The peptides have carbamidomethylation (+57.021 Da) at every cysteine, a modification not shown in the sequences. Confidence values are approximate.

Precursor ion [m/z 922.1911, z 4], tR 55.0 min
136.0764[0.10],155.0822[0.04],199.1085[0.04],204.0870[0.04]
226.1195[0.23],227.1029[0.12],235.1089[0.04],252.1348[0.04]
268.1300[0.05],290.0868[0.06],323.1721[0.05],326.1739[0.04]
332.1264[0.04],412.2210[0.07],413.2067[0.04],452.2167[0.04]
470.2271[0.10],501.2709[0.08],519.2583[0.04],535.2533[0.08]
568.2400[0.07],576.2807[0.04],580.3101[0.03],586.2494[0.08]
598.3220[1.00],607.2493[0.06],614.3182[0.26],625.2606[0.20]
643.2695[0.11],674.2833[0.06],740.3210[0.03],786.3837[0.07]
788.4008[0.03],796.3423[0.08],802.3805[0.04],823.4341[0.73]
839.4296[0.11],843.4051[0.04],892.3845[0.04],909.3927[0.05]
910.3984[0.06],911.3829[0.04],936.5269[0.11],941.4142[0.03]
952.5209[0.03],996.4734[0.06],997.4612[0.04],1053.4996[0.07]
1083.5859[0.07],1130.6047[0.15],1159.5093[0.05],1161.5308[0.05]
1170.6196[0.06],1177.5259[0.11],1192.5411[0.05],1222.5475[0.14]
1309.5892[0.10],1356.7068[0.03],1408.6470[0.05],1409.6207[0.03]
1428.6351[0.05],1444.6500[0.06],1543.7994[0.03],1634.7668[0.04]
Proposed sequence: TGDSGPAGPP[Oxidation]GPP[Oxidation]GPP[Oxidation]GPPGPPSGGYDFSFLPQPPQEK (prob. 0.15); or TGDSGPAGPP[Oxidation]GPP[Oxidation]GPPGPP[Oxidation]GPPSGGYDFSFLPQPPQEK (prob. 0.15)
The site of the modification is ambiguous.
Labelled peaks for the leading candidate: 136.08 imm. Y, 155.08 int(GP), 226.12 int(PQ), 235.11 int(FS), 252.13 int(GPP), 268.13 int(GPP[Oxidation]), 323.17 int(PQP), 412.22 y_7++, 452.22 int(PPQE), 501.27 y_4, 519.26 int(PP[Oxidation]GPPG), 535.25 int(PP[Oxidation]GPP[Oxidation]G), 568.24 b_7-H2O, 580.31 y_5-H2O, 586.25 b_7, 598.32 y_5, 625.26 b_8-H2O, 643.27 b_8, 740.32 b_9, 823.43 y_7, 892.38 b_11-H2O, 910.40 b_11, 936.53 y_8, 1083.59 y_9, 1159.51 b_14-H2O, 1170.62 y_10, 1177.53 b_14, 1408.65 y_28-NH3++, 1444.65 b_17, 1634.77 y_33++

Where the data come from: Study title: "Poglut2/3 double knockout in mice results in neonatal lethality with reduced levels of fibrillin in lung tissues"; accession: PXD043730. Sample: Mus musculus. The peptides come from proteins digested with trypsin. Precursors were fragmented using HCD; instrument: Q Exactive.